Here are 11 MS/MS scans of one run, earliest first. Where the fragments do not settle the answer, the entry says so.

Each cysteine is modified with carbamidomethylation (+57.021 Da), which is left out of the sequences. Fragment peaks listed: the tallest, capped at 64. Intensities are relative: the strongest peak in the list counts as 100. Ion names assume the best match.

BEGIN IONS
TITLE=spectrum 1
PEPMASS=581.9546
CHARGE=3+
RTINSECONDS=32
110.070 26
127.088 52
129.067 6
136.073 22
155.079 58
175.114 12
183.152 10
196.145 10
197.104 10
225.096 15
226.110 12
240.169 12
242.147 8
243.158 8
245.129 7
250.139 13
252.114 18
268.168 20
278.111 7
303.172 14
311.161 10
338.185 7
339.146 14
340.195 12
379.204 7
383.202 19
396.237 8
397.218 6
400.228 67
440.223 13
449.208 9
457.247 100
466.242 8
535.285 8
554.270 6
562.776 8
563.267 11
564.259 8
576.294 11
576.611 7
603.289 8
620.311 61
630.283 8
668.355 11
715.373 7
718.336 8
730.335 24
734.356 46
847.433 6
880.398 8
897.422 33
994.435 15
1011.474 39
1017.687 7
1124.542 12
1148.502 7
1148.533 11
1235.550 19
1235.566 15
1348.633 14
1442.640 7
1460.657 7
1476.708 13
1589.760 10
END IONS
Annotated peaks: y3+ (303.17), y4+ (400.23), y5+ (457.25), y6+ (620.31), y7+ (734.36), y8+ (897.42), y8++ (449.21), y9+ (1011.47), y10+ (1148.53), y11+ (1235.55), y12+ (1348.63), y13+ (1476.71), y14+ (1589.76), b2+ (155.08), b3+ (268.17), b8+ (847.43), b10+ (1124.54), b10++ (562.78), y4-NH3+ (383.20), y5-NH3+ (440.22), y6-NH3+ (603.29), y8-NH3+ (880.40), y9-NH3+ (994.44), y13-NH3++ (730.34), b4-NH3+ (379.20), b10-NH3++ (554.27), a2+ (127.09), a3+ (240.17), SH-CO internal (197.10), SH internal (225.10), IQ internal (242.15), NY internal (278.11), QISH internal (466.24), immonium H (110.07)
Sequence: GPIQISHNYNYGPAGR (0.98)
Precursor error: -3.9 ppm
Backbone bonds with an ion: 12 of 15

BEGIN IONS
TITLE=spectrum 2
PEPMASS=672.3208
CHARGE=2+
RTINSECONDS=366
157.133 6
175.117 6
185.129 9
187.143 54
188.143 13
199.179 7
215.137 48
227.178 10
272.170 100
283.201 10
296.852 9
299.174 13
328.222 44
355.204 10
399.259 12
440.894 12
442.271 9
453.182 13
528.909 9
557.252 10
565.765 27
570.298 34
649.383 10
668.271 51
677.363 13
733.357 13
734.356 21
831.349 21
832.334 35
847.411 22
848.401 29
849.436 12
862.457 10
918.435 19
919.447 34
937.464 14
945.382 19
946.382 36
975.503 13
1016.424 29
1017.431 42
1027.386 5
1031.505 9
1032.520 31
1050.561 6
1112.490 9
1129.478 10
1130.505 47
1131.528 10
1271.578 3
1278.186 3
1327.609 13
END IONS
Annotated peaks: y1+ (175.12), y2+ (272.17), y3+ (453.18), y5+ (668.27), y6+ (831.35), y7+ (945.38), y8+ (1016.42), y9+ (1129.48), b2+ (215.14), b3+ (328.22), b4+ (399.26), y3-H3PO4+ (355.20), y5-H3PO4+ (570.30), y6-H3PO4+ (733.36), y7-H3PO4+ (847.41), y8-H3PO4+ (918.44), y9-H3PO4+ (1031.51), y9-NH3+ (1112.49), a2+ (187.14), LA-CO internal (157.13), LA internal (185.13)
Sequence: TLLANYSQT(ph)PR (0.99)
Precursor error: -0.9 ppm
Backbone bonds with an ion: 8 of 10

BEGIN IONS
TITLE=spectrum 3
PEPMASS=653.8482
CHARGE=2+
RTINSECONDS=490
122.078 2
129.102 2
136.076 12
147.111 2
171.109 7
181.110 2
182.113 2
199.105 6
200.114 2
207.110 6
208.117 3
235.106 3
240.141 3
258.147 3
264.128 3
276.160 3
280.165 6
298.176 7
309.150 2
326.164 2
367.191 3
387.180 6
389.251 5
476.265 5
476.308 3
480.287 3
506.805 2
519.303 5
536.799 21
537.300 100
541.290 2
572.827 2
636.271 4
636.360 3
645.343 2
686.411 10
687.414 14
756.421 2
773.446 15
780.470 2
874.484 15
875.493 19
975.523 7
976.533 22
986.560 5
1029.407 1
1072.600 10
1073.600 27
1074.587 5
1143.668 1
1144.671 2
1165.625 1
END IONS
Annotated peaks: y1+ (147.11), y2+ (276.16), y4+ (476.27), y6+ (686.41), y7+ (773.45), y8+ (874.48), y9+ (975.52), y10+ (1072.60), y10++ (536.80), b2+ (235.11), y1-H2O+ (129.10), y2-H2O+ (258.15), y7-NH3+ (756.42), a2+ (207.11), prec-NH3++ (645.34), SPL-H2O internal (280.17), SPL internal (298.18), immonium Y (136.08)
Sequence: YAPTTSPLSIEK (0.99)
Precursor error: +0.2 ppm
Backbone bonds with an ion: 8 of 11

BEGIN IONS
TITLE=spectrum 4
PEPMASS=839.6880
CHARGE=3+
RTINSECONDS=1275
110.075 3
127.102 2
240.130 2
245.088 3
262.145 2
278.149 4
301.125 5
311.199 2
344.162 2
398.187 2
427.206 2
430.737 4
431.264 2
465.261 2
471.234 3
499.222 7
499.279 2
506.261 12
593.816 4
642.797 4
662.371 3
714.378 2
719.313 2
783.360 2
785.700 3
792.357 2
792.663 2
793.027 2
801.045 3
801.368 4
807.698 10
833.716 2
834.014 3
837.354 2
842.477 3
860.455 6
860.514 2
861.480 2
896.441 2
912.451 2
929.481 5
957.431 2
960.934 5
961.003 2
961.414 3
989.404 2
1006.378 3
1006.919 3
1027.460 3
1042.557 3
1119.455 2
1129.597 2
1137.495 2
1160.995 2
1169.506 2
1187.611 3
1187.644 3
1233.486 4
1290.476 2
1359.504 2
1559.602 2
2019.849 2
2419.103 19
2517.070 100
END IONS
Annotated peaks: y2+ (262.15), y4+ (506.26), y5+ (662.37), y7+ (860.46), y7++ (430.74), y8+ (1027.46), y11++ (642.80), b4+ (499.22), b8+ (989.40), b11+ (1290.48), y8-H3PO4+ (929.48), y9-H3PO4+ (1042.56), y10-H3PO4+ (1129.60), y11-H3PO4++ (593.82), y17-H3PO4++ (960.93), b3-H2O+ (344.16), b12-H2O+ (1359.50), b14-H3PO4+ (1559.60), b19-H2O++ (1119.46), a4+ (471.23), prec-NH3+++ (834.01)
Sequence: TPYHPMM(ox)DEDGSLS(ph)PTRPFDK (0.50); TPYHPM(ox)MDEDGSLS(ph)PTRPFDK (0.45)
Localization is not certain.

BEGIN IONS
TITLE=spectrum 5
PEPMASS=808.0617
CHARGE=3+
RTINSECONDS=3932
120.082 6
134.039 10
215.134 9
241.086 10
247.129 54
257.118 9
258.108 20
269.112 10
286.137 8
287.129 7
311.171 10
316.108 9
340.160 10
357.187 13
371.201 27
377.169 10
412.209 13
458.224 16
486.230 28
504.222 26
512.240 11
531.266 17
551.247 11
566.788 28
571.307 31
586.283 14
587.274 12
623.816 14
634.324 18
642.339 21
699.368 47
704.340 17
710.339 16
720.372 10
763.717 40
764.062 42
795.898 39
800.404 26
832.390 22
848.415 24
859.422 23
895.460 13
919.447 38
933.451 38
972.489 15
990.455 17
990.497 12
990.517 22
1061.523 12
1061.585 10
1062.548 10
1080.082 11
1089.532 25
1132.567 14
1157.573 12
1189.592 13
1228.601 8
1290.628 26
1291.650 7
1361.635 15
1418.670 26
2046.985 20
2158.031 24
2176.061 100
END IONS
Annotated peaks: y2+ (247.13), y4+ (504.22), y6+ (704.34), y8+ (832.39), y9+ (933.45), y14+ (1290.63), y15+ (1361.64), b6+ (634.32), b8+ (848.42), b9+ (919.45), b10+ (990.50), b11+ (1061.52), b11++ (531.27), b12+ (1132.57), b12++ (566.79), b13+ (1189.59), b14++ (623.82), b16+ (1418.67), b18++ (795.90), b23+ (2046.99), b24+ (2176.06), b10-H2O+ (972.49), b13-H2O++ (586.28), b14-H2O+ (1228.60), b24-H2O+ (2158.03), QE internal (258.11), DVA internal (286.14), SLQE internal (458.22), immonium F (120.08)
Sequence: GKFTAEDVAAAAGGATATGASLQEID (0.99)
Precursor error: -1.1 ppm
Backbone bonds with an ion: 15 of 25

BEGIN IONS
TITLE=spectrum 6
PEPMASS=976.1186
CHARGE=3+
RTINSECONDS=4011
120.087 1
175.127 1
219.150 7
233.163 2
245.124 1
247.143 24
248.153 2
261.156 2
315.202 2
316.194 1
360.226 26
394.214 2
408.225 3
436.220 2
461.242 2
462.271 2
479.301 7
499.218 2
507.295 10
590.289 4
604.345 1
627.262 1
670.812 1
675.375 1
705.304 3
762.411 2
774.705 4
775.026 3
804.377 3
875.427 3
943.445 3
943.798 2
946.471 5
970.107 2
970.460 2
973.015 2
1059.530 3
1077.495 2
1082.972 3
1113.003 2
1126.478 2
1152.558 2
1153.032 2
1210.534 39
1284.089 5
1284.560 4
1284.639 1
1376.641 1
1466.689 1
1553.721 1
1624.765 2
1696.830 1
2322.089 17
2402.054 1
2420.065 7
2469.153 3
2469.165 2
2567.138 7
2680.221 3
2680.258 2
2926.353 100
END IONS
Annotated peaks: y4+ (461.24), y5+ (590.29), y6+ (705.30), y7+ (804.38), y8+ (875.43), y9+ (946.47), y10+ (1059.53), y22++ (1082.97), y23++ (1126.48), y25+ (2420.07), y25++ (1210.53), y27+ (2680.22), b2+ (247.14), b3+ (360.23), b4+ (507.30), b5+ (604.35), b6+ (675.38), b7+ (762.41), b26+ (2567.14), b26++ (1284.09), b28++ (1376.64), y15-H3PO4+ (1466.69), y16-H3PO4+ (1553.72), y17-H3PO4+ (1624.77), y23-H3PO4++ (1077.50), y24-H3PO4++ (1113.00), y25-H3PO4+ (2322.09), y25-H2O+ (2402.05), y26-H3PO4+ (2469.15), b26-H3PO4+ (2469.17), a2+ (219.15), a4+ (479.30), prec-H3PO4+++ (943.45), prec-H2O+++ (970.11), prec-NH3+++ (970.46), FLF internal (408.23)
Sequence: VFLFPASGADQAASGSGS(ph)HLAAVDETGQR (0.45); VFLFPASGADQAASGS(ph)GSHLAAVDETGQR (0.40); VFLFPASGADQAAS(ph)GSGSHLAAVDETGQR (0.10)
Localization is not certain.

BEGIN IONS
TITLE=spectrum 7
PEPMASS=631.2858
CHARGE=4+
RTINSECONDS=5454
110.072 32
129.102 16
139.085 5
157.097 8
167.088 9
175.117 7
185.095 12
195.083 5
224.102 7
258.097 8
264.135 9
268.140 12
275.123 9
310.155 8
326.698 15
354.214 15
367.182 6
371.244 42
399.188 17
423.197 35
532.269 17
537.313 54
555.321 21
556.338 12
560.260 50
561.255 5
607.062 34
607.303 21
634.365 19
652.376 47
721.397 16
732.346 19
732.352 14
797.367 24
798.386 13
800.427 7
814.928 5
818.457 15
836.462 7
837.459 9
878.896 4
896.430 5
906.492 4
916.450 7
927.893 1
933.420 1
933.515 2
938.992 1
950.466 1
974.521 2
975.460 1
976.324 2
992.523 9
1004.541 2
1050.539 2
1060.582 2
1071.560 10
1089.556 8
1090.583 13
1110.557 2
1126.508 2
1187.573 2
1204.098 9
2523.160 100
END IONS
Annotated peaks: y1+ (175.12), y3+ (371.24), y5+ (555.32), y6+ (652.38), y6++ (326.70), y18++ (933.42), b2+ (185.10), b4+ (423.20), b5+ (560.26), y3-NH3+ (354.21), y5-H2O+ (537.31), y6-H2O+ (634.37), y7-H3PO4+ (721.40), y8-H3PO4+ (818.46), y10-H3PO4+ (992.52), y11-H3PO4+ (1089.56), b8-H3PO4+ (797.37), b8-H3PO4++ (399.19), a2+ (157.10), ATH internal (310.16), immonium H (110.07)
Sequence: (ac)-AATHHPAS(ph)PTGGKPSSPS(ph)PPSPVR (0.45); (ac)-AATHHPAS(ph)PTGGKPSS(ph)PSPPSPVR (0.40); (ac)-AATHHPAS(ph)PTGGKPS(ph)SPSPPSPVR (0.10)
Localization is not certain.

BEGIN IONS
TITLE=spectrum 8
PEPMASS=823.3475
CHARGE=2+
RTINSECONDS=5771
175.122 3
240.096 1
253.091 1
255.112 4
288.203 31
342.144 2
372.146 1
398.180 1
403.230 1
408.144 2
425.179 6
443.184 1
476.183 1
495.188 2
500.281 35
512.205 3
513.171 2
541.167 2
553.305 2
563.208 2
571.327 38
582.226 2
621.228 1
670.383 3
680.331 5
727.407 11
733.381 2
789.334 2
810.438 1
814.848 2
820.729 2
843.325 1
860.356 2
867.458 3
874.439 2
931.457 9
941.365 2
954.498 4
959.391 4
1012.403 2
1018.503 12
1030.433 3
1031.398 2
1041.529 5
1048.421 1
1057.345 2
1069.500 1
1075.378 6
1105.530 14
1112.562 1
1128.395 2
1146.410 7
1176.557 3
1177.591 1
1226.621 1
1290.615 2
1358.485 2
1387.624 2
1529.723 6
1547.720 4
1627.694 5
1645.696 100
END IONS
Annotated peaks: y1+ (175.12), y2+ (288.20), y3+ (403.23), y4+ (500.28), y5+ (571.33), y6+ (670.38), y7+ (727.41), y8+ (874.44), y9+ (931.46), y10+ (1018.50), y11+ (1105.53), y12+ (1176.56), y13+ (1290.62), b5+ (541.17), b11+ (1075.38), b12+ (1146.41), b14+ (1358.49), y5-H2O+ (553.31), y10-CH4SO+ (954.50), y11-CH4SO+ (1041.53), y12-CH4SO+ (1112.56), y14-H3PO4++ (680.33), b4-H3PO4+ (372.15), b5-H3PO4+ (443.18), b11-H2O+ (1057.35), b12-H3PO4+ (1048.42), b12-H2O+ (1128.40), a5+ (513.17), prec-NH3++ (814.85), prec+ (1645.70)
Sequence: TSS(ph)NASSGM(ox)GVAPDIR (0.45); T(ph)SSNASSGM(ox)GVAPDIR (0.25); TS(ph)SNASSGM(ox)GVAPDIR (0.25)
Localization is not certain.

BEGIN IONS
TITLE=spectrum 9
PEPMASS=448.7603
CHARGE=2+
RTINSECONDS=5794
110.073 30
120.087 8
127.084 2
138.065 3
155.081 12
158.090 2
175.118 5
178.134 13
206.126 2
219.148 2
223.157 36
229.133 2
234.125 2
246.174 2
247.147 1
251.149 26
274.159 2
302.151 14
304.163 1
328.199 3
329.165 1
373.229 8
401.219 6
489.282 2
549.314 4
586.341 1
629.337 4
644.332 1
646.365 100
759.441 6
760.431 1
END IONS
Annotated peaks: y1+ (175.12), y5+ (549.31), y6+ (646.37), b2+ (251.15), y1-NH3+ (158.09), y3-NH3+ (328.20), y6-NH3+ (629.34), a2+ (223.16), PG internal (155.08), PGF internal (302.15), GFV internal (304.16), PGFV internal (401.22), immonium H (110.07)
Sequence: HLPGFVAR (0.99)
Precursor error: +3.6 ppm
Backbone bonds with an ion: 3 of 7

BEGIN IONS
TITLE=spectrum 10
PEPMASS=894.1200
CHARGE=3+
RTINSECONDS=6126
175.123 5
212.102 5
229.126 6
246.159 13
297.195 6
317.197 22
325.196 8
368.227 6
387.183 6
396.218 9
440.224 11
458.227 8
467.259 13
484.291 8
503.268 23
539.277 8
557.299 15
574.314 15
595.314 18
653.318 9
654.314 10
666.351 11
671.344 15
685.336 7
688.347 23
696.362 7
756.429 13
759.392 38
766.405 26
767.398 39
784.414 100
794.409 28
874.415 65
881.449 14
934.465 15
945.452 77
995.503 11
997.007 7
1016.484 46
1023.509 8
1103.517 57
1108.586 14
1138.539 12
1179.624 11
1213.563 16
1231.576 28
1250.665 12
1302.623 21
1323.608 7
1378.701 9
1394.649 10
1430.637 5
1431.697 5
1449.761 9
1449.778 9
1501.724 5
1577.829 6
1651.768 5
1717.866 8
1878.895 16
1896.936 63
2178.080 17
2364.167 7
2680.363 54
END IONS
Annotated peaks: y2+ (246.16), y3+ (317.20), y4+ (503.27), y5+ (574.31), y6+ (688.35), y7+ (759.39), y8+ (874.42), y9+ (945.45), y10+ (1016.48), y11+ (1103.52), y12+ (1231.58), y13+ (1302.62), y15+ (1501.72), y20+ (1896.94), b5+ (458.23), b6+ (557.30), b7+ (671.34), b8+ (784.41), b11+ (995.50), b12+ (1108.59), b13+ (1179.62), b14+ (1250.67), b16+ (1449.78), b17+ (1577.83), b24+ (2178.08), b25+ (2364.17), y2-NH3+ (229.13), y12-H2O+ (1213.56), y20-H2O+ (1878.90), y21-NH3++ (997.01), b3-H2O+ (212.10), b6-H2O+ (539.28), b7-H2O+ (653.32), b7-NH3+ (654.31), b8-H2O+ (766.41), b8-NH3+ (767.40), b19-H2O+ (1717.87), a8+ (756.43), PGGLAA internal (467.26)
Sequence: ATGLDVNIPGGLAAQAQSAADANAWAAR (0.99)
Precursor error: +0.6 ppm
Backbone bonds with an ion: 20 of 27

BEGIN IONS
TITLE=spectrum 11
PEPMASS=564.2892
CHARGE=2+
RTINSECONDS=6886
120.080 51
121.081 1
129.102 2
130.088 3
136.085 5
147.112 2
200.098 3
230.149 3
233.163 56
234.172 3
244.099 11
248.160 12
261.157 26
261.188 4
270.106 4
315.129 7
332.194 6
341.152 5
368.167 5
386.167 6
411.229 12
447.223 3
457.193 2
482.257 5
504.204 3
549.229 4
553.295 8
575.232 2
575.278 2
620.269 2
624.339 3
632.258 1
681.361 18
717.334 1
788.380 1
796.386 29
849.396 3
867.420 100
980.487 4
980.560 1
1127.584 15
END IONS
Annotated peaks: y1+ (147.11), y2+ (248.16), y3+ (411.23), y4+ (482.26), y5+ (553.30), y6+ (624.34), y7+ (681.36), y8+ (796.39), y9+ (867.42), y10+ (980.49), b2+ (261.16), b3+ (332.19), b4+ (447.22), b6+ (575.28), y1-H2O+ (129.10), y1-NH3+ (130.09), y2-H2O+ (230.15), y9-H2O+ (849.40), a2+ (233.16), ADGA internal (315.13), immonium F (120.08), immonium F M+1 (121.08)
Sequence: FLADGAAAYTK (0.99)
Precursor error: -1.8 ppm
Backbone bonds with an ion: 10 of 10

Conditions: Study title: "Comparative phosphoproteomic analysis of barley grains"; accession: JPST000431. The sample: organism: Hordeum vulgare; material: seed embryo; extract: phosphopeptide enrichment (HAMMOC). Digestion: trypsin. Spectra were acquired on TripleTOF 5600.